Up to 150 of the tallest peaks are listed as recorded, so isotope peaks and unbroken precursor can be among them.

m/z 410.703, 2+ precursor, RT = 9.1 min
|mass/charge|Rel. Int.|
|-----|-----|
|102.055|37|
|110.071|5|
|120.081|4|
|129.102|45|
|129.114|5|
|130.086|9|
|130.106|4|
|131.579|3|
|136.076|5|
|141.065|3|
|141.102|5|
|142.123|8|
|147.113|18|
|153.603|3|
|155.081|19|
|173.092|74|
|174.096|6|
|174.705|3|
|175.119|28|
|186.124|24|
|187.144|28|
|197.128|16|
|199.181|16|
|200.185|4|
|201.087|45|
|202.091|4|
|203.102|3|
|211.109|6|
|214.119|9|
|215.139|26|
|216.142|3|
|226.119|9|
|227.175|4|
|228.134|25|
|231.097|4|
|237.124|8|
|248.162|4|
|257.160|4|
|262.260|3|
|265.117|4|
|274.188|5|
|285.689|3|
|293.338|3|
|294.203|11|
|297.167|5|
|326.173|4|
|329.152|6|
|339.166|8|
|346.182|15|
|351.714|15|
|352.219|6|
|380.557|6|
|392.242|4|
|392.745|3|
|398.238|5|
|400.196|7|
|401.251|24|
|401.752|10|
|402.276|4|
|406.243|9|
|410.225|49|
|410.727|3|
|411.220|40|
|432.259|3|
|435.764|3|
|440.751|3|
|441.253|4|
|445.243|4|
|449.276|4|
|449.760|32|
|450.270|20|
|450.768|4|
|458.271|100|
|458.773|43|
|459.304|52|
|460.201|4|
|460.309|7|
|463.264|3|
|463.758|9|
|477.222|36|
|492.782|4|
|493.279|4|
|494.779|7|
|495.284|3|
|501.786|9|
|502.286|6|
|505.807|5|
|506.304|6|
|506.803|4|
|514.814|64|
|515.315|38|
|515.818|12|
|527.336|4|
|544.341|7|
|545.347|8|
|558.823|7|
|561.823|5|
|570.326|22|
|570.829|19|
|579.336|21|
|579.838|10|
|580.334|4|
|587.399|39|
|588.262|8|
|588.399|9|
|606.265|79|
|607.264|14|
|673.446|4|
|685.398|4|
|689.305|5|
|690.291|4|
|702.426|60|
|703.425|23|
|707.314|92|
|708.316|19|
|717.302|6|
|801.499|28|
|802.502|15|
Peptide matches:
1. ITEMGNR	99%
Formula: C32H57N11O12S | Monoisotopic mass: 819.3909 Da | Matched intensity: 24% | Taxon: Akkermansia muciniphila
Identified fragments: E immonium = 102.055, R immonium = 129.114, y(1) = 175.119, a(2) = 187.144, b(2)-H2O = 197.128, b(2) = 215.139, b(2) isotope = 216.142, b(3)-H2O = 326.173, y(3)-NH3 = 329.152, y(3) = 346.182, y(4)-NH3 = 460.201, y(4) = 477.222, y(5) = 606.265, y(5) isotope = 607.264, y(6)-H2O = 689.305, y(6)-NH3 = 690.291, y(6) = 707.314, y(6) isotope = 708.316

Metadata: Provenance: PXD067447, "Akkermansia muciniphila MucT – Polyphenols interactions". Sample organism: Akkermansia muciniphila ATCC BAA-835. Recorded for this sample: strain: MucT (ATCC BAA-835); material: cells; medium: basal medium; treatment: vehicle control; time: 21 h. Proteolysis was carried out with trypsin. Instrument: Orbitrap Exploris 480 (fragmentation by HCD).